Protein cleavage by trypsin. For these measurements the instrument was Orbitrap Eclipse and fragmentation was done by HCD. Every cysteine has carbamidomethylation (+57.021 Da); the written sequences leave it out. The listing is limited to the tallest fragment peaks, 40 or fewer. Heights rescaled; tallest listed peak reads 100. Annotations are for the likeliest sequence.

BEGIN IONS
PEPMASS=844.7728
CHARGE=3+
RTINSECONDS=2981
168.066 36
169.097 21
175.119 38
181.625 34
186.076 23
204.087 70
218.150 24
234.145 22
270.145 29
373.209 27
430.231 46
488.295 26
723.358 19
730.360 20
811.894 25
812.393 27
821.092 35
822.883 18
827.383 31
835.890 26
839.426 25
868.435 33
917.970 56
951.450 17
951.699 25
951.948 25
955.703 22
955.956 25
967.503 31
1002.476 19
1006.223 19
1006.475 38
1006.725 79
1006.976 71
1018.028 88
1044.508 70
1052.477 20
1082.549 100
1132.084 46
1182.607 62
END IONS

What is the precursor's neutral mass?
It comes to 2531.297 Da, via (m/z − 1.00728) × 3.

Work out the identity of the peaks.
175.119 (y1+), 488.295 (y4+), 1044.508 (y9+), 730.360 (y13++), 811.894 (y14++), 868.435 (y15++), 917.970 (y16++), 967.503 (y17++), 1018.028 (y18++), 1082.549 (y19++), 1132.084 (y20++), 1182.607 (y21++), 821.092 (y22+++), 169.097 (b2+), 270.145 (b3+), 812.393 (y14++ isotope)

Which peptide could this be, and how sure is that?
1. APTVETVVLYTGEKPSEQDQGKR [0.99]